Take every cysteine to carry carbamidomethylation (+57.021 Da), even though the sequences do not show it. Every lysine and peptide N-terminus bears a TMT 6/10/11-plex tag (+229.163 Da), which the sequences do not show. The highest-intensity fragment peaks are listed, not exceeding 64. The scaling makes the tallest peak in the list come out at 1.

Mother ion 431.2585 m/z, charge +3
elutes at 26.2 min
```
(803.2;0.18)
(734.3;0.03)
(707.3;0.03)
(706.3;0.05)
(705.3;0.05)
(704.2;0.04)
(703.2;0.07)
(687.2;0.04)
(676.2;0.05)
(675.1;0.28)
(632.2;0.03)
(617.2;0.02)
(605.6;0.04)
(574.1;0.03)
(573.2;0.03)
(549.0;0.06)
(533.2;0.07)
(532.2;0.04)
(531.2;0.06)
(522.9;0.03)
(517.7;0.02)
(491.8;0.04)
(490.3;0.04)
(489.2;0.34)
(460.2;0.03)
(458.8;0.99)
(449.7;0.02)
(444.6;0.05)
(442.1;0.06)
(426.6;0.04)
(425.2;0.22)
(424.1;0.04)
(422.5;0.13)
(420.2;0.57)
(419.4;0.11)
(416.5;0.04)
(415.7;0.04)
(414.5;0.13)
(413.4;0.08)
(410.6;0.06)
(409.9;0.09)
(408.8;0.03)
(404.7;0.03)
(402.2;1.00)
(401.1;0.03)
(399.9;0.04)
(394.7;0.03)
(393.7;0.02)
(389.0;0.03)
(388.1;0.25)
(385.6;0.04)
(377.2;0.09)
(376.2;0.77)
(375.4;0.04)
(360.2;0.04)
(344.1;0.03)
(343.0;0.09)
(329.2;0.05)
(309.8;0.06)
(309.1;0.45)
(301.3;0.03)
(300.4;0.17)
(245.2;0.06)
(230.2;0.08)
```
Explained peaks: y1 at 376.2, y4 at 675.1, b4 at 617.2, b4²⁺ at 309.1, b7²⁺ at 458.8, y2 or b3 at 489.2, b6 or y5 at 803.2, precursor-H2O³⁺ at 425.2, y1 iso1 at 377.2, y4 iso1 at 676.2
Interpretation: TASQADIK - toss-up, 60%; else another sequence or form - toss-up, 40%

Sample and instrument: Biological source: Mus musculus. Peptides were produced with trypsin as the protease. The peptide ions were fragmented by CID. Fragment m/z values are accurate only to about 0.5.